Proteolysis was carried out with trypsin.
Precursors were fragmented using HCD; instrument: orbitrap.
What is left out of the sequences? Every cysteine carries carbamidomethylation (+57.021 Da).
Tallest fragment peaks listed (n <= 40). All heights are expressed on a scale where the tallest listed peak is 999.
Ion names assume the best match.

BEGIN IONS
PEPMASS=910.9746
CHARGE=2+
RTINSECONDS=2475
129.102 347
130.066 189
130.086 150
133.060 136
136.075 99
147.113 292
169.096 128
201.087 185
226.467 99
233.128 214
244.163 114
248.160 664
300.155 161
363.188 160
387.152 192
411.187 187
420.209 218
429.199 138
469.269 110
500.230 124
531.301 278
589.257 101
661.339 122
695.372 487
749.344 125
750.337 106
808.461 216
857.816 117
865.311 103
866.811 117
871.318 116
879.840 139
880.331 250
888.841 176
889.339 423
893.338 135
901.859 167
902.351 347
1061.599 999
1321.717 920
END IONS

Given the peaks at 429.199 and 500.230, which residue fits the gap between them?
Measured gap 71.031 versus residue mass 71.037: a match to alanine (A).

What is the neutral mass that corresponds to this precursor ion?
Taking the proton mass 1.00728 off the m/z and then multiplying by 2 gives 1819.935 Da.

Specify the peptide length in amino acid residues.
18 amino acid residues.

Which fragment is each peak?
129.102 (y1-H2O), 130.086 (y1-NH3), 136.075 (imm(Y)), 147.113 (y1), 169.096 (int. AP), 201.087 (b2), 244.163 (y2), 300.155 (int. ALD), 411.187 (b4-H2O), 429.199 (b4), 469.269 (y5), 500.230 (b5), 531.301 (y11^2), 695.372 (y7), 808.461 (y8), 1061.599 (y11), 1321.717 (y13)

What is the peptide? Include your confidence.
EALDAPYPGVLPEGPAPK
Confidence: almost certain, 99%

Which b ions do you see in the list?
b2, b4 and b5.

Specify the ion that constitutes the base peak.
The ion observed at m/z 1061.599 is y11. It represents the last 11 residues (PGVLPEGPAPK), charge 1+.